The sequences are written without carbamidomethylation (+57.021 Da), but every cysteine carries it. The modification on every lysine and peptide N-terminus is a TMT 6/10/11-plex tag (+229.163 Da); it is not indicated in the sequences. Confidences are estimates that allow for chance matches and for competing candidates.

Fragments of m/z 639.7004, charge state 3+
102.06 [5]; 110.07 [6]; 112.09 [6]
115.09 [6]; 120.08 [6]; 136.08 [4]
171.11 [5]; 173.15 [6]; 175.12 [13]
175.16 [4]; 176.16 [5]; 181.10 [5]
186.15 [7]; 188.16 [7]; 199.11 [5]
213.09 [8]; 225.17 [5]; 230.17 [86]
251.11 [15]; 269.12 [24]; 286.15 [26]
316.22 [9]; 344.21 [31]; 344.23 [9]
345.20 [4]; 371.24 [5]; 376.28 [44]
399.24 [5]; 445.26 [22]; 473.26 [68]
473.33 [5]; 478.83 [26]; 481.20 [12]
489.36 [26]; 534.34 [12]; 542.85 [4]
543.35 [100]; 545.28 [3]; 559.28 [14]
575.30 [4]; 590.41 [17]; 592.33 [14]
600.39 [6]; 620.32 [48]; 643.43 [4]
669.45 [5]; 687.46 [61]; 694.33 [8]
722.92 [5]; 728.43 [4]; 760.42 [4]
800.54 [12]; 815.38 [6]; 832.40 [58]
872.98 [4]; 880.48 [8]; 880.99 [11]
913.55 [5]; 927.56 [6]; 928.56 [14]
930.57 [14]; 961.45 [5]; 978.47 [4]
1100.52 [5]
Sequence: NEFPDERIPTLK
Assignment confidence: secure, 99%
Modified residues: only the fixed ones
Formula: C81[13C]8H143N19[15N]2O25
Calculated monoisotopic mass: 1916.0773 Da
Bond coverage: 10 of 11
From protein: Glycerophosphodiester phosphodiesterase 1 (Gde1, Q9JL56)
Organism: Mus musculus
Ion assignments: y7^2+ at 543.35 | tag ion at 230.17 | b2 at 473.26 | y4 at 687.46 | b5 at 832.40 | b3 at 620.32 | y1 at 376.28 | b1 at 344.21 | y2 at 489.36 | y6^2+ at 478.83 | internal-ER at 286.15 | a2 at 445.26 | y3 at 590.41 | a3 at 592.33 | b7^2+ at 559.28 | y5 at 800.54 | y7-H2O^2+ at 534.34 | y4^2+ at 344.23 | a1 at 316.22 | internal-PD at 213.09 | imm(R-NH3) at 112.09 | imm(F) at 120.08 | b5-NH3 at 815.38 | y10^2+ at 722.92 | b7-NH3 at 1100.52 | internal-PT-H2O at 181.10 | imm(E) at 102.06 | internal-PT at 199.11 | b6 at 961.45 | y4-H2O at 669.45 | internal-ERI at 399.24 | internal-PT-CO at 171.11

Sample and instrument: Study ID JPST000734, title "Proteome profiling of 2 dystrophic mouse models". This one is from Mus musculus. Conditions of this sample: strain: C57BL/6 background; material: tibialis anterior muscle; health: mixed: healthy and Duchenne muscular dystrophy models; time: 16 weeks of age; multiplexed genotypes: wild type, mdx, mdx52 (3 mice each); fraction: IEF fraction 59. The protein sample was treated with trypsin for digestion. Recorded with HCD fragmentation (instrument: Q Exactive).